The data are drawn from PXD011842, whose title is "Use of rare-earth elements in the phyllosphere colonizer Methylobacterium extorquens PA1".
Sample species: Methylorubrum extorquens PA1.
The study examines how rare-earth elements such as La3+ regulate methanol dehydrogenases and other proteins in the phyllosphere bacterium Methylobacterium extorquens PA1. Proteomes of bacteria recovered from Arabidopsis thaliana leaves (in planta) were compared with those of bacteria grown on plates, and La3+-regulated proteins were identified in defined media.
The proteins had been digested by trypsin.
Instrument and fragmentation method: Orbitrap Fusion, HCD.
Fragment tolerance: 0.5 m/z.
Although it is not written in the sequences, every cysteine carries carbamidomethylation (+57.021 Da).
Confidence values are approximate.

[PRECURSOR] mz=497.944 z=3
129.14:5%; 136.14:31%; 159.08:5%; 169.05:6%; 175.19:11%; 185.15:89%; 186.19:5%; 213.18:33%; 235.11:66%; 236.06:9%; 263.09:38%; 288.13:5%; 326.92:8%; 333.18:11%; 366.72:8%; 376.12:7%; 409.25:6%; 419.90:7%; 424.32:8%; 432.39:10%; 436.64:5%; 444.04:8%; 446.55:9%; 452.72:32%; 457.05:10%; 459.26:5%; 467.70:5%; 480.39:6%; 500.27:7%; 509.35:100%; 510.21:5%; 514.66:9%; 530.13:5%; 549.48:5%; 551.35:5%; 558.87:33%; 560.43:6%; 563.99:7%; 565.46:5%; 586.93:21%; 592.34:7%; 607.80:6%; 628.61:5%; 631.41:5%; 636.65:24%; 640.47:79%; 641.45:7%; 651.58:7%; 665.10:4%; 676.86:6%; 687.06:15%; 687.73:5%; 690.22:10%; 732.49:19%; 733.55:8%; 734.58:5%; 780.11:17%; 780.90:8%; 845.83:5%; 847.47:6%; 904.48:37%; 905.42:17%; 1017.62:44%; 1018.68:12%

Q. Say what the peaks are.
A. immonium Y (136.14) | y1 (175.19) | a2 (185.15) | b2 (213.18) | y3 (333.18) | y7^2 (366.72) | b8^2 (409.25) | y8^2 (424.32) | y4 (432.39) | y9^2 (452.72) | y10^2 (509.35) | y11^2 (558.87) | y5 (560.43) | y12^2 (640.47) | y13^2 (690.22) | y7 (732.49) | y7 M+1 (733.55) | y8 (847.47) | y9 (904.48) | y9 M+1 (905.42) | y10 (1017.62) | y10 M+1 (1018.68)

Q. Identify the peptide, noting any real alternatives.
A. IVYVLGDGDKVSAR [firm]

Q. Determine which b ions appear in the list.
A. b2 and b8.

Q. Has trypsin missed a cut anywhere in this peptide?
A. Yes: after K10 (1 in all).